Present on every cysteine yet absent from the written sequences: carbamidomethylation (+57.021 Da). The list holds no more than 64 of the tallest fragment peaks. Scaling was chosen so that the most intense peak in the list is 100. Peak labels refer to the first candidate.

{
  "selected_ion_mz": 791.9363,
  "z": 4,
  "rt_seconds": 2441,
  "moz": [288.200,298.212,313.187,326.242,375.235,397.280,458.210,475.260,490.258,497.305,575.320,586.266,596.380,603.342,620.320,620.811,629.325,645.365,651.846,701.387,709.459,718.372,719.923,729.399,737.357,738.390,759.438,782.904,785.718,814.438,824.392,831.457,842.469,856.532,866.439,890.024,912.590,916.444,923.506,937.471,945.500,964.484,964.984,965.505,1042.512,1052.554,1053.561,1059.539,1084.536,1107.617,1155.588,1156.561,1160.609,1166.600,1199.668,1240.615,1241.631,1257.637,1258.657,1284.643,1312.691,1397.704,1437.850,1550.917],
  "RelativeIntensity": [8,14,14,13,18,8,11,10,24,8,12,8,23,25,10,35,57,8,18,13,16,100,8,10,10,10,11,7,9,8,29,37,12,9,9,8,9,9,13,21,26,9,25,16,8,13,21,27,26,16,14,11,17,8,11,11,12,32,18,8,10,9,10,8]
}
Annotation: 288.200 = y2; 298.212 = internal-LLA; 313.187 = internal-LAQ; 326.242 = b3; 375.235 = y3; 397.280 = b4; 490.258 = y4; 596.380 = b6; 603.342 = y5; 620.320 = y11-H2O^2; 620.811 = y11-NH3^2; 629.325 = y11^2; 709.459 = b7; 718.372 = y6; 814.438 = y7-NH3; 831.457 = y7; 856.532 = b8; 890.024 = b17^2; 945.500 = y8; 1042.512 = y9-NH3; 1059.539 = y9; 1160.609 = y10; 1240.615 = y11-NH3; 1257.637 = y11; 1437.850 = b14; 1550.917 = b15
Possible peptides:
- VLLAQALFGKPEGLLLDEPTNNLDIDSIR, almost certain
PTMs: none
Formula: C142H234N36O45
Precursor mass error: +1.0 ppm
Backbone bonds with an ion: 18 of 28
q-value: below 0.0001
From protein: Probable ATP-binding protein YbiT (MXAN_4586, Q1D3L9)
Measured neutral mass: 3163.716 Da

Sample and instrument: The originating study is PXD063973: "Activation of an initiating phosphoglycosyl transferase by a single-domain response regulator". Organism(s): Myxococcus xanthus DK 1622. Sample conditions: strain: DK1622 background; material: cells. The sample was digested using trypsin. Instrument used: Orbitrap Exploris 480. Fragmentation used: HCD.